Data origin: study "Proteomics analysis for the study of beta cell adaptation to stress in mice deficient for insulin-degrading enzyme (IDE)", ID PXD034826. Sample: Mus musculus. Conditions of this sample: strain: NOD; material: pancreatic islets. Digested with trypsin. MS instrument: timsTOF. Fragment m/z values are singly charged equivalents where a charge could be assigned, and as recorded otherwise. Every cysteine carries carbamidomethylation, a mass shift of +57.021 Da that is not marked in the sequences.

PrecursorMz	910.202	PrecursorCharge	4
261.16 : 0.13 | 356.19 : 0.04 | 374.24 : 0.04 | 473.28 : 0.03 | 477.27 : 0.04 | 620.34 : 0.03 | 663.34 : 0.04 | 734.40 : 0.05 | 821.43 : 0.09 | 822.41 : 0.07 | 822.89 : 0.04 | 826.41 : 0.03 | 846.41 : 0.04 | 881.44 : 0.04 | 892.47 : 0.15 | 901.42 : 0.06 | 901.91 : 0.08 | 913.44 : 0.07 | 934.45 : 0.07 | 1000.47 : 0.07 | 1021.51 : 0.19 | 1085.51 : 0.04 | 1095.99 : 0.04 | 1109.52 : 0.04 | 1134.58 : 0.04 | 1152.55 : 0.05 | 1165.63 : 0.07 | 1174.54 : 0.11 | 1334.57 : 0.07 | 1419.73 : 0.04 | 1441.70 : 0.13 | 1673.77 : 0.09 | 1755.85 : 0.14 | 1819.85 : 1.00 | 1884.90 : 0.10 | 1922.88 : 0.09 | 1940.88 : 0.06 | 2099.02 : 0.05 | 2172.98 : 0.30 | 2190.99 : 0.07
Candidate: FLLYTNENPTAFQTLQLSDPSTIEASNFQVAR with a sodium ion in place of a proton (+21.982 Da) (unlocalised)
ID confidence: low, 40%
Fragment matches:
- 261.16: b(2)+
- 374.24: b(3)+
- 473.28: y(4)+
- 620.34: y(5)+
- 734.40: y(6)+
- 821.43: y(7)+
- 881.44: b(7)+
- 892.47: y(8)+
- 934.45: y(17)-NH3++
- 1021.51: y(9)+
- 1134.58: y(10)+
- 1419.73: y(13)+
- 1884.90: y(17)+
- 2099.02: y(19)+